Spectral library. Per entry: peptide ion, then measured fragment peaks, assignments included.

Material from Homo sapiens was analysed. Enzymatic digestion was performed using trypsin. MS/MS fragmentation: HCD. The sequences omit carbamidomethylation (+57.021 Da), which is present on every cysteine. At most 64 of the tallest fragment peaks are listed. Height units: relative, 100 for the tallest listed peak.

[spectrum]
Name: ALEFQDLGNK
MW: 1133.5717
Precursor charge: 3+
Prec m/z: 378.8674
#M/Z,Relative,Ion
120.082,50,imm(F)
127.051,5,
129.067,5,
129.103,59,y1-H2O
129.112,2,
130.087,13,y1-NH3
136.077,8,
147.114,30,y1
157.135,68,a2
165.104,3,
171.114,2,internal LG
172.073,6,internal GN
175.121,2,
181.063,3,
185.130,75,b2
185.166,17,
199.073,6,
201.125,19,internal DL-CO
209.094,8,
212.104,2,
213.161,8,
215.141,3,internal LE-CO
216.137,2,y4++
226.121,27,
227.068,7,
229.120,7,internal DL
229.156,3,
231.115,38,
243.135,3,internal LE
244.094,9,internal QD
244.132,9,y2-NH3
249.125,13,internal EF-CO
259.110,23,internal EF-H2O
261.157,21,y2
265.131,2,
276.136,12,internal FQ
277.120,6,internal EF
283.142,18,
286.141,3,internal DLG
294.147,10,
301.153,9,y3-NH3
314.138,3,
314.173,47,b3
318.179,100,y3
332.265,5,
340.153,2,
374.137,11,
387.169,7,
388.159,2,
391.163,10,internal FQD
415.236,2,
431.264,35,y4
433.252,3,
461.244,14,b4
478.270,3,
485.170,8,
488.288,2,
502.197,3,
528.282,3,y5-H2O
546.293,35,y5
639.314,3,
657.325,10,y6-NH3
704.338,6,
861.565,2,
Estimated probability: 99%

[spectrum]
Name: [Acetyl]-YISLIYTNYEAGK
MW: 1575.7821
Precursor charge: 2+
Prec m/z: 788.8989
#M/Z,Relative,Ion
104.712,6,
109.200,6,
120.080,8,
128.108,7,
129.102,7,y1-H2O
136.076,53,imm(Y)
143.119,6,
146.159,6,
156.018,6,
178.086,96,a1
180.350,7,
201.124,8,internal IS
204.135,6,y2
219.558,6,
221.753,7,
241.795,7,
254.910,7,
273.162,8,
275.171,8,y3
291.171,100,a2
310.745,6,
319.167,36,b2
327.501,6,
344.500,6,
388.187,42,b3-H2O
398.189,20,
406.197,32,b3
417.256,6,
470.026,6,
484.799,6,
501.269,27,b4-H2O
517.259,7,
529.357,7,
545.263,14,
620.583,8,
681.337,20,
713.836,7,
735.450,7,
755.680,6,
782.377,34,y7
833.634,6,
945.430,65,y8
1058.509,44,y9
1087.503,7,
1171.646,28,
1258.635,80,y11
1491.360,8,
1520.073,7,
Estimated probability: 99%

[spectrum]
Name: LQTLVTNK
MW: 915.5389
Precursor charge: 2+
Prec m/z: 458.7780
#M/Z,Relative,Ion
110.072,7,
129.067,4,
129.103,62,y1-H2O
130.087,14,y1-NH3
131.119,81,
145.099,4,
147.113,30,y1
149.046,7,
167.056,3,
175.120,15,
181.098,5,
185.166,6,internal LV-CO
187.145,24,internal TL-CO
197.130,6,internal TL-H2O
201.124,13,internal VT
208.097,23,
209.094,4,
213.161,6,internal LV
215.140,28,internal TL
216.099,6,internal TN
221.085,4,
225.044,6,
225.125,51,b2-NH3
226.120,21,
239.096,6,
242.151,51,b2
243.150,4,
244.130,13,y2-NH3
248.161,3,
260.198,13,
261.157,33,y2
280.166,6,
294.183,7,
299.064,7,
299.175,3,
308.163,11,
309.160,4,
314.208,14,internal TLV
315.170,5,internal VTN
325.190,13,b3-H2O
327.168,12,
343.199,15,b3
344.197,4,y3-H2O
345.177,7,y3-NH3
361.246,4,
362.205,76,y3
371.232,6,
372.196,3,
376.226,5,
379.234,4,
391.132,3,
393.237,4,
407.234,3,
425.243,3,
426.236,3,
440.290,14,
443.265,11,y4-H2O
461.272,48,y4
574.360,26,y5
658.388,4,
675.406,100,y6
768.428,12,
786.446,20,y7-NH3
803.481,5,
Estimated probability: 99%